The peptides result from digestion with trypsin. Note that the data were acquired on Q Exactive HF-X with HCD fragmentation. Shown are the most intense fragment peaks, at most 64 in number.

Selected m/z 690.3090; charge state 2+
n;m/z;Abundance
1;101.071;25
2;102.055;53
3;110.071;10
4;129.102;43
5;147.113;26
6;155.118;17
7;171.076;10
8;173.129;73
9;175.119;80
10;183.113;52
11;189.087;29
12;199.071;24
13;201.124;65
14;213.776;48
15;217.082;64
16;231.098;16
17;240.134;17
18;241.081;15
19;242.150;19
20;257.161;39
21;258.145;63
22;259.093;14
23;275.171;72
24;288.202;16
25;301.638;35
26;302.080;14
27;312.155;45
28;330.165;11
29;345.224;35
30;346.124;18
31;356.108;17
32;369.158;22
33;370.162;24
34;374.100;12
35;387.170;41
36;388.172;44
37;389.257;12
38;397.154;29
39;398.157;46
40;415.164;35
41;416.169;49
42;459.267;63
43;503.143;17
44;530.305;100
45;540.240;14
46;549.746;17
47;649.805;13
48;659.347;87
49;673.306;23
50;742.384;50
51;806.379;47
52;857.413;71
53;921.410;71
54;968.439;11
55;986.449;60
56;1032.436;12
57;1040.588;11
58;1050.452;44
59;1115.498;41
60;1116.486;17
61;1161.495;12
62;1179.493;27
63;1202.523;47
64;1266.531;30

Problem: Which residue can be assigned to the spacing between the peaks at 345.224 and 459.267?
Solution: With a residue mass of 114.043, asparagine (N) matches the gap of 114.043.

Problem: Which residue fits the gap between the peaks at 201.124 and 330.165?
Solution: The spacing of 129.041 matches glutamate (E), whose residue mass is 129.043.

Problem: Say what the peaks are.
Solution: 102.055 = imm. E, 173.129 = a2, 175.119 = y1, 183.113 = b2-H2O, 201.124 = b2, 288.202 = y2, 312.155 = b3-H2O, 330.165 = b3, 345.224 = y3, 346.124 = internal SEE, 459.267 = y4, 530.305 = y5, 659.347 = y6, 742.384 = y7-CH4SO, 806.379 = y7, 857.413 = y8-CH4SO, 921.410 = y8, 986.449 = y9-CH4SO, 1032.436 = y9-H2O, 1050.452 = y9, 1115.498 = y10-CH4SO, 1179.493 = y10, 1202.523 = y11-CH4SO, 1266.531 = y11

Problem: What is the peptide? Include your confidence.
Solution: LSEEDM(+15.99)EANGIR
Posterior probability: 99%

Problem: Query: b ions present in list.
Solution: b2 and b3.